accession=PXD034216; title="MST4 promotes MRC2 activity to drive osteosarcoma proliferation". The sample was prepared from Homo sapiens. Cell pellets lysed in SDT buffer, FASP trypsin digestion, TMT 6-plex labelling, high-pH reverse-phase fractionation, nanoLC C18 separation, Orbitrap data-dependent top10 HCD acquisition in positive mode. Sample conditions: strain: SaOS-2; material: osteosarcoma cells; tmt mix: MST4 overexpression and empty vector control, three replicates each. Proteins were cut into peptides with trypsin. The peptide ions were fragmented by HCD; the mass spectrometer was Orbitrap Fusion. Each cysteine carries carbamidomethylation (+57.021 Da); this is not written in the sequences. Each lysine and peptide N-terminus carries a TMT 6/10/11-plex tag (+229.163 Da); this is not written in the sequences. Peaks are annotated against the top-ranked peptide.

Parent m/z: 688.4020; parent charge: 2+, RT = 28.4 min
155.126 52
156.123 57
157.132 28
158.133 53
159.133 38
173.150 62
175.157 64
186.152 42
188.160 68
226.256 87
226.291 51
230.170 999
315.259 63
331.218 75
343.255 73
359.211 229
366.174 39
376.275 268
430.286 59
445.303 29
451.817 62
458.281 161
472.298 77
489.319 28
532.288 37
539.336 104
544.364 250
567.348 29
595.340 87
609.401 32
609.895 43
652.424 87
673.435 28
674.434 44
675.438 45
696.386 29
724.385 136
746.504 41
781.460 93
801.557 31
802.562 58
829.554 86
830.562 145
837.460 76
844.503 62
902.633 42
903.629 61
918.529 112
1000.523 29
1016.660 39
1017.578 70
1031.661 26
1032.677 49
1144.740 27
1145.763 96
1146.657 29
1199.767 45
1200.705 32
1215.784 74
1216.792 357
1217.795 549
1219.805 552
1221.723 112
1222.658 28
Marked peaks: {"y1": 376.275, "y2": 539.336, "y3": 652.424, "y4": 781.460, "y5": 918.529, "y6": 1017.578, "b1": 359.211, "b2": 458.281, "b3": 595.340, "b4": 724.385, "b5": 837.460, "b6": 1000.523, "a1": 331.218, "a2": 430.286, "a3": 567.348, "a4": 696.386, "internal-VHE": 366.174, "intact tag": 230.170}
Candidates, best first:
1. EVHELYK (0.99)
Chemical formula: C58[13C]8H104N12[15N]2O17
Bond coverage: 6 of 6
Observed mass: 1374.789 Da
Order taken from the database: none